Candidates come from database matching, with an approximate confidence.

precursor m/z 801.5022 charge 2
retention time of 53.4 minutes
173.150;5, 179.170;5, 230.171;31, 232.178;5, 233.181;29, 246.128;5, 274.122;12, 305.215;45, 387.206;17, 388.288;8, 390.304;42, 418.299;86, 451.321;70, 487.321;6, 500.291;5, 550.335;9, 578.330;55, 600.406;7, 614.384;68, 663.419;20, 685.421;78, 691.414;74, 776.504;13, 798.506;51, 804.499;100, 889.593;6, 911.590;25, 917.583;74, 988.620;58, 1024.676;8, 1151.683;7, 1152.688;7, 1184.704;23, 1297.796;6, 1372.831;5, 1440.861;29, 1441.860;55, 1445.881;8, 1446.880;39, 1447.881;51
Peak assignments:
b4	804.499
b1	418.299
y3	685.421
b3	691.414
b5	917.583
y1	451.321
y2	614.384
b6	988.620
b2	578.330
y4	798.506
tag ion	305.215
a1	390.304
y5	911.590
y7	1184.704
a3	663.419
internal C(cam)LL	387.206
a4	776.504
internal C(cam)L	274.122
a2	550.335
y6	1024.676
b7 M+1	1152.688
b7	1151.683
a5	889.593
internal C(cam)LLL	500.291
internal C(cam)L-CO	246.128
Suggested sequence: (tmtpro)-IC(cam)LLLAYK(tmtpro) - near certain, 99%
Modified residues: a TMTpro tag on the N-terminus, carbamidomethylation on C2 and a TMTpro tag on K8 | Share of listed intensity explained: 77% | Bond coverage: 7 of 7 | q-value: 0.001 | Precursor neutral mass: 1600.990 Da | Cleavage: one end was not made by the enzyme | Residues whose order the peaks leave open: none

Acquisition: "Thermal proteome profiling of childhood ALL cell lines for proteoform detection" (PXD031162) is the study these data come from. The sample comes from Homo sapiens. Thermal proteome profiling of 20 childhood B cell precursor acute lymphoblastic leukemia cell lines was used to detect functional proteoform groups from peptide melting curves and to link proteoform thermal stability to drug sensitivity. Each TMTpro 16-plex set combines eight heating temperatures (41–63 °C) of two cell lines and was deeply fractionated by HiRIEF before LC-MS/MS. Cells heated 3 min at 8 temperatures (41–63 °C), freeze-thaw lysis, soluble fraction digested with Lys-C/trypsin, TMTpro 16-plex labeled (two cell lines per set), HiRIEF fractionation (pI 3-10), nanoLC C18 on Q Exactive HF, DDA top5 HCD. Digestion protease: trypsin. The instrument was Q Exactive HF, and the fragmentation method was HCD.